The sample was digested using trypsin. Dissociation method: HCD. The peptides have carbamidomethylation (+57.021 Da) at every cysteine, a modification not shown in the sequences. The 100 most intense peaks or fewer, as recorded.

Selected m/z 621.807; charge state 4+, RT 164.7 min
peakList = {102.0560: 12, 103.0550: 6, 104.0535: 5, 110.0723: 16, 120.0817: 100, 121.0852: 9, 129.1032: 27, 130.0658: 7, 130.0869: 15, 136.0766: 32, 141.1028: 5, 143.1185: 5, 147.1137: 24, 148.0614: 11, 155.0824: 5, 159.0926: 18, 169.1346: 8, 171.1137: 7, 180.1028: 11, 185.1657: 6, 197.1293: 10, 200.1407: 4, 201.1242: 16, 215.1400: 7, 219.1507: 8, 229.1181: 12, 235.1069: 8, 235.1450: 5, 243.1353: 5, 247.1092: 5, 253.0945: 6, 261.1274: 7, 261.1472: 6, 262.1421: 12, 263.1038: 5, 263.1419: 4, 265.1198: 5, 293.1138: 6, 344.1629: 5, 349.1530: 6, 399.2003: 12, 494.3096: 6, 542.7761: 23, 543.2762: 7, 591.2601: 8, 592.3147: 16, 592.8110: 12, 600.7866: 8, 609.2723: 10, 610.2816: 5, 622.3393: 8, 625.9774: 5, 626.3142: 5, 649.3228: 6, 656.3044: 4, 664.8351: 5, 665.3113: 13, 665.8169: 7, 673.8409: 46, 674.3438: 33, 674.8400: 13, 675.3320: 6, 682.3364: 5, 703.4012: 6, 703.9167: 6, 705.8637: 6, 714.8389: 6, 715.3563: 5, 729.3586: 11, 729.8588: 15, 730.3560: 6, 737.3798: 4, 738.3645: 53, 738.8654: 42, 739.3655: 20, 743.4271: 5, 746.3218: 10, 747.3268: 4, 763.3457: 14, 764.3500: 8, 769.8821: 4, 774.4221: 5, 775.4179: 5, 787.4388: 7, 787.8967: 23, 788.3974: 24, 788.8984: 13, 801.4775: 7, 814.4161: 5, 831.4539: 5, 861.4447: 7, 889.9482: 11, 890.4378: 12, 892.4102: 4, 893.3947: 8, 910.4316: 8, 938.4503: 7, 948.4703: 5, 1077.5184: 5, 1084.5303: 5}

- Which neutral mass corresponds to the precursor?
  Neutral mass: 2483.199 Da; formula: (m/z − 1.00728) × 4.

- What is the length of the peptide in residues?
  21 residues.

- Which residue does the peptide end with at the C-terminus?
  Residue: lysine (K).

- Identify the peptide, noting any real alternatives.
  LM[+15.9949]FNSPGFVEYVVDRSVEHDK
Confidence: near certain

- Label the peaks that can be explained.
  immonium F at 120.0817 | y12++ at 738.3645 | y11++ at 673.8409 | y12++ iso1 at 738.8654 | y11++ iso1 at 674.3438 | immonium Y at 136.0766 | y1-H2O at 129.1032 | y13++ iso1 at 788.3974 | y1 at 147.1137 | y13++ at 787.8967 | y9++ at 542.7761 | y12++ iso2 at 739.3655 | immonium H at 110.0723 | internal VE-CO at 201.1242 | y10++ at 592.3147 | y1-NH3 at 130.0869 | y12-NH3++ at 729.8588 | b7 at 763.3457 | y13++ iso2 at 788.8984 | y11++ iso2 at 674.8400 | y10++ iso1 at 592.8110 | internal VE at 229.1181 | y3 at 399.2003 | immonium E at 102.0560 | y2 at 262.1421 | y12-H2O++ at 729.3586 | y15++ at 889.9482 | b7-NH3 at 746.3218 | b5 at 609.2723 | b2-CH4SO at 197.1293 | immonium F iso1 at 121.0852 | b7 iso1 at 764.3500 | b5-H2O at 591.2601 | b8-NH3 at 893.3947 | b2 at 261.1274 | y14++ at 861.4447 | y9++ iso1 at 543.2762 | internal HD at 253.0945 | internal FNS at 349.1530 | internal EY at 293.1138 | y12-NH3++ iso1 at 730.3560 | y11-H2O++ at 664.8351 | y16+++ at 625.9774 | internal EY-CO at 265.1198 | y9 at 1084.5303 | y16+++ iso1 at 626.3142 | immonium M at 104.0535 | internal PG at 155.0824 | internal YV-CO at 235.1450 | internal YV at 263.1419 | b8-H2O at 892.4102 | b7-NH3 iso1 at 747.3268

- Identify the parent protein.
  26S proteasome non-ATPase regulatory subunit 5 (PSMD5, Q16401), residues 430 to 450.

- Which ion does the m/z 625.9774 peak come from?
  That peak, m/z 625.9774, is y16+++: the last 16 residues (PGFVEYVVDRSVEHDK), charge 3+.